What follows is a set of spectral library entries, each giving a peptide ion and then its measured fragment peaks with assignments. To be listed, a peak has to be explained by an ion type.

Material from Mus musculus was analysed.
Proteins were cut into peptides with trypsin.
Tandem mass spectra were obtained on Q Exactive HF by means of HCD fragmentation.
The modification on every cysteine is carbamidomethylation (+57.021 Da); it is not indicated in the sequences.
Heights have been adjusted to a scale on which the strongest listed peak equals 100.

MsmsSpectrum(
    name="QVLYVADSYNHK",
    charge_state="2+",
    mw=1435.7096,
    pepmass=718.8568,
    peakList={129.102: (24, "y1-H2O"), 130.086: (10, "y1-NH3"), 136.075: (91, "Imm-Y"), 147.112: (19, "y1"), 200.138: (100, "a2"), 210.123: (37, "b2-H2O"), 211.107: (5, "b2-NH3"), 228.133: (65, "b2"), 249.159: (15, "internal-LY-CO"), 252.108: (5, "internal-NH"), 266.160: (11, "y2-H2O"), 277.154: (15, "internal-LY"), 284.170: (22, "y2"), 323.206: (22, "b3-H2O"), 324.188: (20, "b3-NH3"), 341.217: (26, "b3"), 376.222: (4, "internal-VLY"), 381.191: (4, "y3-NH3"), 398.216: (6, "y3"), 486.269: (11, "b4-H2O"), 504.279: (4, "b4"), 631.277: (4, "y5-NH3"), 648.306: (26, "y5"), 709.854: (5, "p-H2O^2"), 763.335: (18, "y6"), 816.364: (4, "y7-H2O"), 817.346: (6, "y7-NH3"), 834.369: (45, "y7"), 916.411: (3, "y8-NH3"), 933.442: (41, "y8"), 1079.475: (4, "y9-NH3"), 1096.494: (30, "y9"), 1209.578: (25, "y10")}
)
Probability correct: 99%

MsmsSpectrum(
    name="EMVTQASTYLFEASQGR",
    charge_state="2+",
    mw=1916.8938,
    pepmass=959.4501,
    peakList={120.080: (28, "Imm-F"), 136.075: (44, "Imm-Y"), 175.118: (41, "y1"), 183.112: (22, "internal-VT-H2O"), 201.123: (51, "internal-VT"), 212.102: (9, "internal-TQ-H2O"), 230.113: (46, "internal-TQ"), 232.140: (9, "y2"), 233.095: (46, "a2"), 261.090: (77, "b2"), 283.141: (9, "internal-TQA-H2O"), 301.150: (8, "internal-TQA"), 342.147: (12, "b3-H2O"), 360.155: (13, "b3"), 443.190: (12, "b4-H2O"), 447.229: (25, "y4"), 518.268: (38, "y5"), 571.255: (8, "b5-H2O"), 647.306: (29, "y6"), 794.371: (60, "y7"), 907.464: (47, "y8"), 1070.522: (43, "y9"), 1171.568: (47, "y10"), 1258.606: (100, "y11"), 1329.641: (90, "y12"), 1457.684: (28, "y13"), 1558.750: (44, "y14")}
)
Probability correct: 99%

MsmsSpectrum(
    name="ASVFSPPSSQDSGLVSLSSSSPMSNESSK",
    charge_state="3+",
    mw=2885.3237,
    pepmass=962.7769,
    peakList={120.081: (22, "Imm-F"), 129.102: (4, "y1-H2O"), 147.112: (4, "y1"), 173.128: (20, "internal-SL-CO"), 187.107: (8, "internal-SV"), 201.122: (12, "internal-SL"), 234.143: (8, "y2"), 235.106: (13, "internal-FS"), 240.133: (57, "b3-H2O"), 244.091: (9, "internal-QD"), 247.143: (8, "internal-VF"), 258.144: (29, "b3"), 282.143: (15, "internal-SPP"), 321.175: (19, "y3"), 334.174: (11, "internal-SVF"), 377.216: (12, "a4"), 405.211: (16, "b4"), 440.196: (10, "y8^2"), 450.215: (10, "y4"), 464.248: (11, "a5"), 474.233: (28, "b5-H2O"), 492.243: (21, "b5"), 559.214: (9, "internal-PMSNE"), 564.261: (15, "y5"), 612.254: (19, "internal-PPSSQD"), 646.245: (7, "internal-PMSNES"), 651.293: (30, "y6"), 782.327: (4, "y7"), 862.364: (7, "y8-NH3"), 879.384: (100, "y8"), 966.413: (49, "y9"), 1053.445: (36, "y10"), 1140.475: (36, "y11"), 1198.055: (14, "y24^2"), 1209.489: (8, "y12-H2O"), 1227.510: (66, "y12"), 1247.546: (18, "b13"), 1340.592: (4, "y13"), 1342.605: (10, "b14-H2O"), 1360.621: (18, "b14"), 1427.625: (31, "y14"), 1526.686: (4, "y15"), 1528.707: (7, "b16-H2O")}
)
Probability correct: 99%

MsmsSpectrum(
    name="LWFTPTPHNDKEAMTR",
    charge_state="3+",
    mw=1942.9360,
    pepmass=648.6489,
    peakList={120.080: (74, "Imm-F"), 159.091: (54, "Imm-W"), 175.118: (74, "y1"), 272.174: (100, "a2"), 276.163: (9, "y2"), 300.168: (88, "b2"), 464.185: (9, "internal-PHND"), 551.256: (30, "y9^2"), 599.781: (64, "y10^2"), 698.830: (38, "y12^2"), 735.378: (12, "y6"), 749.357: (17, "y13^2"), 964.444: (42, "y8"), 1101.499: (9, "y9"), 1198.548: (71, "y10"), 1396.645: (10, "y12")}
)
Probability correct: 99%

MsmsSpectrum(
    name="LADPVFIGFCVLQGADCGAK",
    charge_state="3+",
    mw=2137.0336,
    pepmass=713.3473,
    peakList={120.080: (100, "Imm-F"), 129.102: (23, "y1-H2O"), 130.086: (15, "y1-NH3"), 133.042: (40, "Imm-C(cam)"), 147.112: (19, "y1"), 157.133: (22, "a2"), 169.132: (31, "internal-PV-CO"), 185.127: (18, "b2"), 197.128: (36, "internal-PV"), 232.111: (24, "internal-CV-CO"), 233.163: (15, "internal-FI-CO"), 242.148: (8, "internal-LQ"), 260.104: (8, "internal-CV"), 261.158: (16, "internal-FI"), 275.170: (18, "y3"), 289.095: (5, "internal-CGA"), 300.155: (22, "b3"), 312.155: (15, "internal-DPV"), 344.196: (42, "internal-PVF"), 365.125: (22, "internal-GFC"), 435.200: (49, "y4"), 457.278: (19, "internal-PVFI"), 459.221: (6, "internal-DPVF"), 496.274: (15, "b5"), 550.227: (19, "y5"), 621.262: (6, "y6"), 643.342: (22, "b6"), 661.369: (5, "internal-PVFIGF"), 678.281: (88, "y7"), 756.429: (25, "b7"), 788.331: (15, "y8-H2O"), 789.311: (44, "y8-NH3"), 806.346: (31, "y8"), 813.444: (16, "b8"), 919.420: (48, "y9"), 960.520: (6, "b9"), 1018.496: (15, "y10")}
)
Probability correct: 99%

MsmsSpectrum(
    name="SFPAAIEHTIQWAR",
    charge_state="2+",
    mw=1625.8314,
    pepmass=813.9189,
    peakList={120.080: (17, "Imm-F"), 141.102: (23, "internal-PA-CO"), 169.097: (58, "internal-PA"), 175.119: (23, "y1"), 207.112: (91, "a2"), 229.128: (3, "y2-NH3"), 235.106: (21, "b2"), 240.133: (100, "internal-PAA"), 246.155: (9, "y2"), 267.107: (7, "internal-EH"), 332.159: (13, "b3"), 353.216: (18, "internal-PAAI"), 385.186: (11, "b4-H2O"), 403.196: (10, "b4"), 432.234: (14, "y3"), 446.235: (3, "a5"), 447.238: (4, "y7-H2O^2"), 456.223: (14, "b5-H2O"), 474.233: (12, "b5"), 482.259: (16, "internal-PAAIE"), 511.756: (3, "y8-H2O^2"), 543.264: (3, "y4-NH3"), 560.290: (20, "y4"), 569.304: (3, "b6-H2O"), 577.308: (4, "y9^2"), 612.824: (15, "y10^2"), 619.318: (8, "internal-PAAIEH"), 648.342: (8, "y11^2"), 673.378: (22, "y5"), 687.863: (11, "y12-H2O^2"), 696.870: (79, "y12^2"), 770.398: (2, "y13^2"), 774.423: (43, "y6"), 893.467: (3, "y7-H2O"), 911.481: (74, "y7"), 1022.516: (7, "y8-H2O"), 1040.522: (78, "y8"), 1153.610: (42, "y9"), 1224.649: (30, "y10"), 1295.686: (20, "y11"), 1392.730: (34, "y12")}
)
Probability correct: 99%